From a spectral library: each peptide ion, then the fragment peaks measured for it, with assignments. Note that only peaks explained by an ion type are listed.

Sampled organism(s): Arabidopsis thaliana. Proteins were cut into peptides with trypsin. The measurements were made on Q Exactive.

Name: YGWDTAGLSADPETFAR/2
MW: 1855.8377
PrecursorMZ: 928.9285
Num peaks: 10
522.197 8 b4
720.370 91 y6
835.396 14 y7
906.436 10 y8
993.470 55 y9
1106.539 13 y10
1163.576 100 y11
1234.622 52 y12
1335.662 32 y13
1450.676 31 y14
Probability correct: 99%

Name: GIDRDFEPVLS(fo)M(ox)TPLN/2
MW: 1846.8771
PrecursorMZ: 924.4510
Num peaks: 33
343.198 52 y3
444.248 11 y4
465.718 6 b8++
515.256 7 b9++
557.270 6 b5
571.797 3 b10++
629.320 3 b11++
673.324 5 int PVLS(fo)M(ox)T
676.347 6 a6
704.336 9 b6
744.354 2 b13-H2O++
753.354 4 b13++
805.387 20 a7
816.364 4 b7-NH3
819.393 3 y7
833.382 100 b7
915.443 2 parent-H2O++
930.430 6 b8
997.508 5 y9-H2O
1001.510 36 a9
1011.489 4 b9-H2O
1015.521 11 y9
1029.506 65 b9
1114.594 40 a10
1142.590 89 b10
1229.623 5 a11
1257.623 6 b11
1340.656 13 b12-CH4SO
1404.658 23 b12
1441.702 54 b13-CH4SO
1477.708 76 a13
1487.687 31 b13-H2O
1505.702 94 b13
Probability correct: 90%